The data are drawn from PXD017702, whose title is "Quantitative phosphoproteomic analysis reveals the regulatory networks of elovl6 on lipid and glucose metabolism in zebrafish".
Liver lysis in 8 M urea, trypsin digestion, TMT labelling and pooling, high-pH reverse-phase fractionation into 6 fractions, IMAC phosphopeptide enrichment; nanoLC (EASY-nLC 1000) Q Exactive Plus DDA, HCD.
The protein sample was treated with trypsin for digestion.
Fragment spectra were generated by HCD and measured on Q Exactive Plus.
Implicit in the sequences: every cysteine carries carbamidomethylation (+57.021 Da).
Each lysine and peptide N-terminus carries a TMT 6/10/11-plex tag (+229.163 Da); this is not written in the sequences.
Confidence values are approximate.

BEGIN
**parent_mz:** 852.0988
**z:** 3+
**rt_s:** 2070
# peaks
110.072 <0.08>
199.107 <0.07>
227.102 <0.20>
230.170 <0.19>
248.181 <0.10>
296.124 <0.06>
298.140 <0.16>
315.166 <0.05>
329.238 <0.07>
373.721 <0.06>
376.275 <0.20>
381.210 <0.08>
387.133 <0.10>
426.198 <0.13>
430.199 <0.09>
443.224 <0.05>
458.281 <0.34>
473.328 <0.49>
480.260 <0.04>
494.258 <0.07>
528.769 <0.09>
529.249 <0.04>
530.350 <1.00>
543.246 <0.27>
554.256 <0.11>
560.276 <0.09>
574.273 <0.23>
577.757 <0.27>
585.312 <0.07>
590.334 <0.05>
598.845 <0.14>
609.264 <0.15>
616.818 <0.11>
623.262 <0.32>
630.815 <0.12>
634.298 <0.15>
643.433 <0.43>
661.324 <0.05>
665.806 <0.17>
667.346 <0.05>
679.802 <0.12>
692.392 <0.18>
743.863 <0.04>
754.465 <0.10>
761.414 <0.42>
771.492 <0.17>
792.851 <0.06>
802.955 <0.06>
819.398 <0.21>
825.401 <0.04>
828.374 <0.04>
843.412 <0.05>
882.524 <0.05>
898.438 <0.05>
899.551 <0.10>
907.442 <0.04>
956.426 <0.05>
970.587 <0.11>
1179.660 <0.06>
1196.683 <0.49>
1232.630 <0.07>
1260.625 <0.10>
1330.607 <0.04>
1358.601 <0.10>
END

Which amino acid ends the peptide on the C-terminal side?
K = lysine.

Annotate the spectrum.
376.275 -> y1 | 473.328 -> y2 | 530.350 -> y3 | 643.433 -> y4 | 771.492 -> y5 | 899.551 -> y6 | 970.587 -> y7 | 1196.683 -> y9 | 598.845 -> y9 2+ | 329.238 -> b1 | 458.281 -> b2 | 692.392 -> b4 | 430.199 -> b5 2+ | 543.246 -> b7 2+ | 623.262 -> b8 2+ | 1358.601 -> b9 | 679.802 -> b9 2+ | 792.851 -> b11 2+ | 828.374 -> b12 2+ | 754.465 -> y5-NH3 | 882.524 -> y6-NH3 | 1179.660 -> y9-NH3 | 590.334 -> y9-NH3 2+ | 761.414 -> b5-H3PO4 | 381.210 -> b5-H3PO4 2+ | 494.258 -> b7-H3PO4 2+ | 574.273 -> b8-H3PO4 2+ | 1260.625 -> b9-H3PO4 | 630.815 -> b9-H3PO4 2+ | 743.863 -> b11-H3PO4 2+ | 843.412 -> b13-H3PO4 2+ | 907.442 -> b14-H3PO4 2+ | 1330.607 -> a9 | 199.107 -> int. EP-CO | 227.102 -> int. EP | 298.140 -> int. PEA | 387.133 -> int. PEC | 426.198 -> int. PEAQ | 554.256 -> int. PEAQQ | 110.072 -> H immonium | 230.170 -> tag ion

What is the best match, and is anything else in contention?
VEPHS[+79.9663]PECIPEAQQLGPK
Conf.: 99%
Close rivals: none